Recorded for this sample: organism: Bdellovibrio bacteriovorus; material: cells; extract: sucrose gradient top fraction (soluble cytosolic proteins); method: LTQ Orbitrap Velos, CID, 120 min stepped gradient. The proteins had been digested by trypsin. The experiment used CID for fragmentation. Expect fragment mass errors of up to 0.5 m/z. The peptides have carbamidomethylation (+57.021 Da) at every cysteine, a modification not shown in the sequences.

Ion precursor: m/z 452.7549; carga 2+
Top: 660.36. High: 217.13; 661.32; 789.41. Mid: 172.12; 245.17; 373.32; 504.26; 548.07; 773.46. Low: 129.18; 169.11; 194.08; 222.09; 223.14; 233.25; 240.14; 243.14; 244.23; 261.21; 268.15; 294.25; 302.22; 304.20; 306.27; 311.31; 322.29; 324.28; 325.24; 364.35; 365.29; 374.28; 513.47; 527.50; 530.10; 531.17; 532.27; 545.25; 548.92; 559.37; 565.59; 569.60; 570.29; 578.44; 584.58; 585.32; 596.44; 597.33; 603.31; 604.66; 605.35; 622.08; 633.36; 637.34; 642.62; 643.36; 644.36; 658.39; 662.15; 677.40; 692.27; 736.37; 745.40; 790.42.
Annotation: 244.23 y2+ +KP; 504.26 y4+ +M(+15.99)I; 603.31 y5+ +V; 660.36 y6+ +G; 773.46 y7+ +I; 245.17 b2+ +MI; 789.41 b7+; 530.10 b5-H2O+; 217.13 a2+; 531.17 b5-H2O+ isotope; 790.42 b7+ isotope
Peptide call: MIGVM(+15.99)IKP
ID confidence: 99%
Modifications: oxidation on M5
Chemical formula: C40H73N9O10S2
Monoisotopic mass: 903.4922 Da
Mass error: +3.4 ppm
Explained intensity: 64%
Bond coverage: 6 of 7
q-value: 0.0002
Protein: Peptidase C39-like domain-containing protein (B9G79_13360, A0A1Z3NAL1)
Protein positions: 373-380
Species: Bdellovibrio bacteriovorus
Residues whose order the peaks leave open: M5-I6